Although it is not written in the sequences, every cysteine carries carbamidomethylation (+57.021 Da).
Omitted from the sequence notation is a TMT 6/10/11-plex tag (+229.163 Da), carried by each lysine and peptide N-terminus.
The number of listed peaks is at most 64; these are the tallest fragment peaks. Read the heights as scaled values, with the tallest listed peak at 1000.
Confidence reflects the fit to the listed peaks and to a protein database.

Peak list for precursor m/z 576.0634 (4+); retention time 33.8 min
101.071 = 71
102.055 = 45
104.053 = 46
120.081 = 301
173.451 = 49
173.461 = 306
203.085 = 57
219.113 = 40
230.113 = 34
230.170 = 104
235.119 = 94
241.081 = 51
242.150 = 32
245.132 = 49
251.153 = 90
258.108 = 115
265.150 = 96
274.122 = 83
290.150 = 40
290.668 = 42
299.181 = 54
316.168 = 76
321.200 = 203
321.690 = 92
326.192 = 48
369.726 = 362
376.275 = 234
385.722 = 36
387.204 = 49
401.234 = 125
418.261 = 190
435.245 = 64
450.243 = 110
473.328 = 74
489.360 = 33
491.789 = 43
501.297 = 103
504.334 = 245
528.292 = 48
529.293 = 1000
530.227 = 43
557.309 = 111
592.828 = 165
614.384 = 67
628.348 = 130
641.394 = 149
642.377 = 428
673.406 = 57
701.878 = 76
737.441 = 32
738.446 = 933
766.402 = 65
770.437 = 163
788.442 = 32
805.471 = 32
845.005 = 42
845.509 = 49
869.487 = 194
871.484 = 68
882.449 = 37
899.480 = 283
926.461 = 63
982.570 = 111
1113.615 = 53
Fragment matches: 376.275 y1, 504.334 y2, 641.394 y3, 321.200 y3++, 738.446 y4, 369.726 y4++, 869.487 y5, 435.245 y5++, 982.570 y6, 491.789 y6++, 1113.615 y7, 557.309 y7++, 592.828 y8++, 628.348 y9++, 701.878 y10++, 766.402 y11++, 401.234 b2, 529.293 b3, 642.377 b4, 770.437 b5, 899.480 b6, 882.449 b6-NH3, 501.297 a3, 614.384 a4, 871.484 a6, 203.085 AM internal, 219.113 FA internal, 230.113 QE-CO internal, 235.119 PH internal, 242.150 QL internal, 245.132 ML internal, 258.108 QE internal, 274.122 AAM internal, 290.150 FAA internal, 316.168 AML internal, 387.204 AAML internal, 101.071 immonium Q, 102.055 immonium E, 104.053 immonium M, 120.081 immonium F, 230.170 tag ion
Candidate peptides:
1) GNQLQEFAAMLMPHQK | 0.99
PTMs: only the fixed ones; Chemical formula: C96[13C]8H167N25[15N]2O27S2; Precursor mass error: +3.0 ppm; Intensity explained: 80%; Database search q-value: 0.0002; Protein: COP9 signalosome complex subunit 4 (COPS4, Q9BT78); Protein positions: 275-290; Protein's organism: Homo sapiens; Precursor neutral mass: 2300.224 Da; Order not fixed by the main ion series: G1-N2

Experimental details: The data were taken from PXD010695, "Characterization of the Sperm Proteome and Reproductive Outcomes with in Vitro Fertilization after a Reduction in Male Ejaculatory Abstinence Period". Organism of origin: Homo sapiens. The sample: material: sperm from semen; clinical group: normal. The peptides result from digestion with trypsin. The mass spectrometer used was Orbitrap Fusion, with HCD as the fragmentation method.